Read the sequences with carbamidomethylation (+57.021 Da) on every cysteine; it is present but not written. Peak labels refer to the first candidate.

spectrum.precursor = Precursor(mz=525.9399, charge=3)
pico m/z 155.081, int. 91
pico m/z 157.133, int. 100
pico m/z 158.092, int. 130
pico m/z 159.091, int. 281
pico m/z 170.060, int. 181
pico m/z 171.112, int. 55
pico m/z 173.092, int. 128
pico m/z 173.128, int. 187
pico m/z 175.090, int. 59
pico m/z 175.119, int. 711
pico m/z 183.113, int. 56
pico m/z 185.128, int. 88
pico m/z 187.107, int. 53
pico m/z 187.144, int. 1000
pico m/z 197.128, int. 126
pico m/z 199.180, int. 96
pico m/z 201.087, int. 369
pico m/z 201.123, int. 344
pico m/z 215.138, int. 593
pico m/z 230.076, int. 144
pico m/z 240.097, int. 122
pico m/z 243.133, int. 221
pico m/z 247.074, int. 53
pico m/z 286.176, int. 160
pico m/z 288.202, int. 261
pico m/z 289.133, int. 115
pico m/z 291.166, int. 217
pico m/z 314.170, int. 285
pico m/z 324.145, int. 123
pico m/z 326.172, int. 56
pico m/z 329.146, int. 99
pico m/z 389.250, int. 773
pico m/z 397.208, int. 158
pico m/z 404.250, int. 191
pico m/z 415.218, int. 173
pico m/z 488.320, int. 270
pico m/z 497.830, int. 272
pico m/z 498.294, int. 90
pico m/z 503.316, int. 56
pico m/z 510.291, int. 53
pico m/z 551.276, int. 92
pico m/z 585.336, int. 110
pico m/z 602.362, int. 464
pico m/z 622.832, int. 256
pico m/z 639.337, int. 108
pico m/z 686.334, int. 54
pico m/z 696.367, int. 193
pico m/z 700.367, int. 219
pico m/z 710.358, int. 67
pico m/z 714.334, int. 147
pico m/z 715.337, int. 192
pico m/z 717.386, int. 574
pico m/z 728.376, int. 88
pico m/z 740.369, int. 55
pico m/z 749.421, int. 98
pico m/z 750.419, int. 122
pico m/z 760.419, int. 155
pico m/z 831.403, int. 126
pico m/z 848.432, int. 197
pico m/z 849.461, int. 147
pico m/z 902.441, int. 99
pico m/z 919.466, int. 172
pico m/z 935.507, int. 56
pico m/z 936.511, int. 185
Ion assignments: [(187.14, "a(2)"), (389.25, "y(3)"), (175.12, "y(1)"), (215.14, "b(2)"), (717.39, "y(6)"), (602.36, "y(5)"), (201.09, "int. AE"), (201.12, "int. VT"), (314.17, "int. LAE"), (488.32, "y(4)"), (288.20, "y(2)"), (243.13, "int. EL"), (700.37, "y(6)-NH3"), (848.43, "y(7)"), (173.13, "int. VT-CO"), (415.22, "b(4)"), (919.47, "y(8)"), (286.18, "b(3)"), (397.21, "b(4)-H2O"), (230.08, "int. DN"), (158.09, "y(1)-NH3"), (173.09, "int. AE-CO"), (197.13, "b(2)-H2O"), (831.40, "y(7)-NH3"), (585.34, "y(5)-NH3"), (639.34, "b(6)-H2O"), (157.13, "int. LA-CO"), (329.15, "int. DNV"), (902.44, "y(8)-NH3"), (185.13, "int. LA"), (728.38, "b(7)"), (183.11, "int. VT-H2O"), (247.07, "int. MD"), (510.29, "b(5)-H2O")]
ID: TLAELEAMDNVTLR - very high
PTMs: none
Monoisotopic mass: 1574.7974 Da
Matched intensity: 69%
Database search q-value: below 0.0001
Protein match: Sarcosine oxidase, alpha subunit family (SPO2345, Q5LQY7)
Order not shown by the fragments: T1-L2, L5-E6

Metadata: Species in the dataset: Alteromonas macleodii and Ruegeria pomeroyi DSS-3. The sample: strain: DSS-3; material: cells; medium: acetate. Protein cleavage by trypsin. The instrument was Orbitrap Fusion.